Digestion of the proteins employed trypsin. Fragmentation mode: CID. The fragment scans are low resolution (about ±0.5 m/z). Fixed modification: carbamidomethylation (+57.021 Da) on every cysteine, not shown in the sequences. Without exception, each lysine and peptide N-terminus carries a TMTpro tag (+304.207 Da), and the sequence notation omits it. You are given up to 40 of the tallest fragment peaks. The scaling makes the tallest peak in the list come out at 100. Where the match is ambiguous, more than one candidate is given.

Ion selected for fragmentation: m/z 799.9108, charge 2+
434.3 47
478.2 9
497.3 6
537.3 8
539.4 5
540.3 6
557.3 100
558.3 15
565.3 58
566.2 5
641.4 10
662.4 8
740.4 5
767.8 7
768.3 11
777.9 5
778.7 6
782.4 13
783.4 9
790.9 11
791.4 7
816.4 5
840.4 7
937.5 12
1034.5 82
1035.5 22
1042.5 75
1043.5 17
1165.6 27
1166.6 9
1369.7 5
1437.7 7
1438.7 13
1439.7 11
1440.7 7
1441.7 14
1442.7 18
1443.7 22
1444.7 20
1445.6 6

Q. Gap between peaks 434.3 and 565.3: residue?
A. Between the peaks lies a gap of 131.0, matching methionine (M), for which the residue mass is 131.0.

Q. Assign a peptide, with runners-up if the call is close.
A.
- EMPPGPEPPTSR [very strong]

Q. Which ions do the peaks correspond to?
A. y5 = 557.3, y10 = 1034.5, b7 = 1042.5, b2 = 565.3, b1 = 434.3, y11 = 1165.6, y10+i = 1035.5, b7+i = 1043.5, y5+i = 558.3, y9 = 937.5, precursor-18^2 = 790.9, y7 = 783.4, y11+i = 1166.6, b3 = 662.4, a2 = 537.3, y8 = 840.4, y5-17 = 540.3, y5-18 = 539.4, b2+i = 566.2, b5 = 816.4

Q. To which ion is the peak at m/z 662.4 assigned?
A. At m/z 662.4 the ion is b3, which denotes the first 3 residues (EMP), charge 1+.

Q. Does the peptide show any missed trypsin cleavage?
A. Missed sites: 0.